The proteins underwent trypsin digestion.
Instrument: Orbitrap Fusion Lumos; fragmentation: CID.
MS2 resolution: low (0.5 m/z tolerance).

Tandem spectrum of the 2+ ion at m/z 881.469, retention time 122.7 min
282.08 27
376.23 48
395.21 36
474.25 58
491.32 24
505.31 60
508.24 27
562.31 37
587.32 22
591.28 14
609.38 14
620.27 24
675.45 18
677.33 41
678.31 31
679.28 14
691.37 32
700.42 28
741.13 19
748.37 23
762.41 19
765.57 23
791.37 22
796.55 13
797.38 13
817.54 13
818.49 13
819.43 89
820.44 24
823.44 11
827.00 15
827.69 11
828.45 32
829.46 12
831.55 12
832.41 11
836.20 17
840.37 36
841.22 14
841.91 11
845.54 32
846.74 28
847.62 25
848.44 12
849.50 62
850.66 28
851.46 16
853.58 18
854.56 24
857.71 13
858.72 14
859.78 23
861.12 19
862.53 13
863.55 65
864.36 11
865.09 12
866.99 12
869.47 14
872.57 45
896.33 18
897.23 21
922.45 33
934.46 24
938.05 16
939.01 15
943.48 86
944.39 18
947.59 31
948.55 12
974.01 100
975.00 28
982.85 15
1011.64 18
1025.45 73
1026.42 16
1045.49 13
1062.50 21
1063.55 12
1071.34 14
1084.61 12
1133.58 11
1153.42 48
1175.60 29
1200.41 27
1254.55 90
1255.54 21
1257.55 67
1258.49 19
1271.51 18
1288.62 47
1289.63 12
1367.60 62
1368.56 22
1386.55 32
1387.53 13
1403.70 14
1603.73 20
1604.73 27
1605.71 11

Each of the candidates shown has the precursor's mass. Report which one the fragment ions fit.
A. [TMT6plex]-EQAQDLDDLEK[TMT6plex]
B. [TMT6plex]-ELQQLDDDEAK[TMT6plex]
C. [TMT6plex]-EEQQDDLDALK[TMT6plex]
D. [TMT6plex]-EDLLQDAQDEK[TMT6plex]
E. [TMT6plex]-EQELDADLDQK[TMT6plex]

Candidate D.

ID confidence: 0.99
Interpreted peaks: 376.23 is y1, 474.25 is b2, 505.31 is y2, 587.32 is b3, 620.27 is y3, 700.42 is b4, 748.37 is y4, 819.43 is y5, 820.44 is y5 isotope, 828.45 is b5, 829.46 is b5 isotope, 872.57 is prec-H2O++, 934.46 is y6, 943.48 is b6, 944.39 is b6 isotope, 1045.49 is y7-NH3, 1062.50 is y7, 1063.55 is y7 isotope, 1175.60 is y8, 1257.55 is b9, 1258.49 is b9 isotope, 1288.62 is y9, 1289.63 is y9 isotope, 1386.55 is b10, 1387.53 is b10 isotope, 1403.70 is y10